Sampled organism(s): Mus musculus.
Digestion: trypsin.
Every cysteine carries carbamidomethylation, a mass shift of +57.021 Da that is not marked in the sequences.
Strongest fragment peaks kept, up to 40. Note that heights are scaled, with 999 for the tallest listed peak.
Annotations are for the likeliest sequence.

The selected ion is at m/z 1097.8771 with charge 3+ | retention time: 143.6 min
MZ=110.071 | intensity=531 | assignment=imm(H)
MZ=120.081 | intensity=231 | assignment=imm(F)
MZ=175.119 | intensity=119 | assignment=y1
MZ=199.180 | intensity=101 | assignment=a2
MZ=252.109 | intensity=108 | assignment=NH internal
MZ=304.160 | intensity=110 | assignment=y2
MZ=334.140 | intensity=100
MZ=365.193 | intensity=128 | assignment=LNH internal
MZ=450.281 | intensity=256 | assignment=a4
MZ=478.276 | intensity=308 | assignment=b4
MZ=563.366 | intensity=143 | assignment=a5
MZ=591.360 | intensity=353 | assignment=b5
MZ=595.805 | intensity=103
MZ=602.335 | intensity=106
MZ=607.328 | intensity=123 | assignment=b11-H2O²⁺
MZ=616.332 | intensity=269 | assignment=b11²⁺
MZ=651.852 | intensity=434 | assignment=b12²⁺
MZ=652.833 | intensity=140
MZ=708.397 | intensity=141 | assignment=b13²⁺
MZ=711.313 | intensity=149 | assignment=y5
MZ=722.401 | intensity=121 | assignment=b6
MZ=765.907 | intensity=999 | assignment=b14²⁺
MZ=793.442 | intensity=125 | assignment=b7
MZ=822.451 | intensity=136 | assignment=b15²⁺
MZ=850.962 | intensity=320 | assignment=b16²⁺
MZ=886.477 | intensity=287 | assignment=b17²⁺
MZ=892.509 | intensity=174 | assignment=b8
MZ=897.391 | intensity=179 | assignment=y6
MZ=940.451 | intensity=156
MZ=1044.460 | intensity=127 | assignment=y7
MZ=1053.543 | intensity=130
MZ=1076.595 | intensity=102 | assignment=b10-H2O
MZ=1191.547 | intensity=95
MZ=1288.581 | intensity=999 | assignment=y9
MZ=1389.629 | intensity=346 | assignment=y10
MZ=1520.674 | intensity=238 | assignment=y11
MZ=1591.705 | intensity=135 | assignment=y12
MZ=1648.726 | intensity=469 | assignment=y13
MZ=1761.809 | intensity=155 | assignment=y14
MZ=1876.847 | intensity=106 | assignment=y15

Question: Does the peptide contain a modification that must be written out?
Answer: No modification to report.

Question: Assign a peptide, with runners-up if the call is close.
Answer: {"ILNHIMAVTTHALDIGAMTPFFWMFEER": "99%"}

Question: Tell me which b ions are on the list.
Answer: b4, b5, b6, b7, b8, b11, b12, b13, b14, b15, b16 and b17.

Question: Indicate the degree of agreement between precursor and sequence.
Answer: Against the calculated m/z of 1097.8766, the error is +0.5 ppm.

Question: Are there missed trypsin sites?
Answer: None present.